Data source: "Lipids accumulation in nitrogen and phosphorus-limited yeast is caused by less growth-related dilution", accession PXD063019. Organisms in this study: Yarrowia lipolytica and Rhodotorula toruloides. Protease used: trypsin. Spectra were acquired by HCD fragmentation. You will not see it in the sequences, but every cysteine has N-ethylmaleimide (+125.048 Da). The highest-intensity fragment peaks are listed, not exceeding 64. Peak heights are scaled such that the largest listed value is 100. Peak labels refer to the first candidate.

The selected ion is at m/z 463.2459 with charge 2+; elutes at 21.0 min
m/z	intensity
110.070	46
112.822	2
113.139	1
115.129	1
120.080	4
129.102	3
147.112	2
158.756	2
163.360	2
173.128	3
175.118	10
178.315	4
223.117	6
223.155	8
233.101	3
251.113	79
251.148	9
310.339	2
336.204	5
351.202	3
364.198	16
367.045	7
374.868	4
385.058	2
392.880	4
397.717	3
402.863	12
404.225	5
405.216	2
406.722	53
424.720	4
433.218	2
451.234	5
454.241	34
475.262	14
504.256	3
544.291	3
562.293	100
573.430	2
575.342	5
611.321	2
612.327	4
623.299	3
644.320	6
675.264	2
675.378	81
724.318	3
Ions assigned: y1 +R (175.118) | y3 +TQ (404.225) | y4 +A (475.262) | y5 +S (562.293) | y6 +L (675.378) | y7(2+) +H (406.722) | b2 +[Acetyl]-AH (251.113) | b3 +L (364.198) | b4 +S (451.234) | y7-H2O(2+) (397.717) | b2-H2O (233.101) | b4-H2O (433.218) | b5-H2O (504.256) | a2 (223.117) | a3 (336.204) | prec-H2O(2+) (454.241) | internal HL-CO (223.155) | internal HL (251.148) | imm H (110.070)
Interpretation: [Acetyl]-AHLSATQR
Chance of being right: 0.99
Formula: C38H64N14O13; Backbone bonds with an ion: 6 of 7; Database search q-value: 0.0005